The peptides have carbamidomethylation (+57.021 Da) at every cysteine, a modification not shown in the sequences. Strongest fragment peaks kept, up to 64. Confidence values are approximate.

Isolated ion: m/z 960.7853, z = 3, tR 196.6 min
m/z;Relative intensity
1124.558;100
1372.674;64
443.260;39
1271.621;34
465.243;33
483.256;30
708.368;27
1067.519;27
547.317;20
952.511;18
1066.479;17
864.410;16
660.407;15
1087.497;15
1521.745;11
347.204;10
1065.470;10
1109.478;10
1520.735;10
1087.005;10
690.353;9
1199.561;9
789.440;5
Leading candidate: QSAPVPGAPGSEDESVTFGDYELSLATR [moderate]; else QAPSVPGAPGSEDESVTFGDYELSLATR [very low]
More than one sequence is compatible with the scan.
Peak assignments for the first candidate: y3 +ATR at 347.204; y5 +SL at 547.317; y6 +L at 660.407; y7 +E at 789.440; y8 +Y at 952.511; y9 +D at 1067.519; y10 +G at 1124.558; y11 +F at 1271.621; y12 +T at 1372.674; y20 2+ at 1087.005; y23 2+ +PGA at 1199.561; b5 at 483.256; b8 +PGA at 708.368; y4-NH3 at 443.260; b5-H2O at 465.243; b8-H2O at 690.353; y20 2+ isotope at 1087.497

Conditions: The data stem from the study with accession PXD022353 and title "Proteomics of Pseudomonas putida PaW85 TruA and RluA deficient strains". The origin of the sample is Pseudomonas putida KT2440. The sample: strain: PaW85 (KT2440 isogenic); material: whole cells; genotype: truA deletion; medium: M9 glucose + casamino acids; time: mid-log phase. Protein cleavage by trypsin. Spectra from LTQ Orbitrap XL.